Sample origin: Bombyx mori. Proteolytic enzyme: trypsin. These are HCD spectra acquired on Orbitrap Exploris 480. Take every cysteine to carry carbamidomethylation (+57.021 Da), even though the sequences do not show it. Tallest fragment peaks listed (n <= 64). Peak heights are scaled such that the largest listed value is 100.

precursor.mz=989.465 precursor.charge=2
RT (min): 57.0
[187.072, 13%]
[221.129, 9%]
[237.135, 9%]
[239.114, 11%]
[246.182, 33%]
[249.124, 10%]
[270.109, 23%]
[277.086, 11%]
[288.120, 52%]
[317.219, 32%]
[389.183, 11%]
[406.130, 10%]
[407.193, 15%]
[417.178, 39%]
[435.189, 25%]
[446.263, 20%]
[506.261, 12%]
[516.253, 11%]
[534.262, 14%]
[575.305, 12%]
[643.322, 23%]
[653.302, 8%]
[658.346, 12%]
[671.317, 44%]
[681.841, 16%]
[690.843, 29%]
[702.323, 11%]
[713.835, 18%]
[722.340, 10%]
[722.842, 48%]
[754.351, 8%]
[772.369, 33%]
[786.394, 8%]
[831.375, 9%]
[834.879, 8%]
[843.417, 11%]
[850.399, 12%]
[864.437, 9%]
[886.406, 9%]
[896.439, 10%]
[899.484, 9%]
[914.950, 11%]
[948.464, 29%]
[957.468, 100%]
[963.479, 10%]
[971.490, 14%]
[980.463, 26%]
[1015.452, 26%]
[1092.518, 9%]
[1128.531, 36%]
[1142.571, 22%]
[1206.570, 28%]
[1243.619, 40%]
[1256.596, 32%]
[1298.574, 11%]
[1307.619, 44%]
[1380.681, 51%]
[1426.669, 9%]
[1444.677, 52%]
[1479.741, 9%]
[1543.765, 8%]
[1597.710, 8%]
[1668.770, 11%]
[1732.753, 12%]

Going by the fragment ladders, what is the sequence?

Converting the precursor at m/z 989.465 (2+) to neutral mass gives 1976.915 Da.

y series | from C-terminus | start H2O + H+ (19.018):
y2 246.182: +227.164 = a gap, perhaps K + V
y3 317.219: +71.037 = A
y4 446.263: +129.044 = E
y5 575.305: +129.042 = E
y6 722.340: +147.035 = M(+15.99)
y7 850.399: +128.059 = Q
y8 963.479: +113.080 = L/I
y9 1092.518: +129.039 = E
y10 1206.570: +114.052 = N
y11 1307.619: +101.049 = T
y12 1444.677: +137.058 = H
Gap from the last y ion to MH+: 533.25 = an unresolved gap

b ladder from the N-terminus, baseline proton = 1.007:
b(n) 187.072: +186.065 = a gap, perhaps W, or A + D, or E + G
b(n) 288.120: +101.048 = T
b(n) 435.189: +147.069 = F
b(n) 534.262: +99.073 = V
b(n) 671.317: +137.055 = H
b(n) 772.369: +101.052 = T
b(n) 886.406: +114.037 = N
b(n) 1015.452: +129.046 = E
b(n) 1128.531: +113.079 = L/I
b(n) 1256.596: +128.065 = Q
b(n) 1732.753: +476.157 = an unresolved gap
Delta mass, final b ion to full peptide (MH+ minus water): 227.16 = a gap, perhaps K + V

That gives [186.065 Da]TFVHTNELQM(+15.99)EEA[227.164 Da]; these steps do not settle the rest. Any L could be I.

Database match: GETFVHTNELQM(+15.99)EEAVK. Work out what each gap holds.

- GE: calculated 186.064, observed 186.065
- VK: calculated 227.163, observed 227.164
Total: 1976.915 Da calculated, 1976.915 Da from the precursor.

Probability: 99%
What each peak is:
mz,ion
957.47,precursor-CH4SO²⁺
1444.68,y12
288.12,b3
1380.68,y12-CH4SO
722.84,y12²⁺
671.32,b6
1307.62,y11
1243.62,y11-CH4SO
417.18,b4-H2O
1128.53,b10
772.37,b7
246.18,y2
1256.60,b11
317.22,y3
690.84,y12-CH4SO²⁺
1206.57,y10
1015.45,b9
980.46,precursor-H2O²⁺
435.19,b4
643.32,a6
270.11,b3-H2O
1142.57,y10-CH4SO
446.26,y4
713.84,y12-H2O²⁺
407.19,a4
534.26,b5
187.07,b2
506.26,a5
575.31,y5
658.35,y6-CH4SO
1732.75,b15
850.40,y7
277.09,internal M(+15.99)E
702.32,b12²⁺
389.18,internal LQM(+15.99)
239.11,internal HT
722.34,y6
963.48,y8
249.12,internal TF
406.13,internal M(+15.99)EE
896.44,y15²⁺
221.13,internal TF-CO
1092.52,y9
1479.74,y13-CH4SO
899.48,y8-CH4SO
864.44,y15-CH4SO²⁺
237.14,internal VH
886.41,b8
1426.67,y12-H2O
653.30,b6-H2O
754.35,b7-H2O
1597.71,b14-CH4SO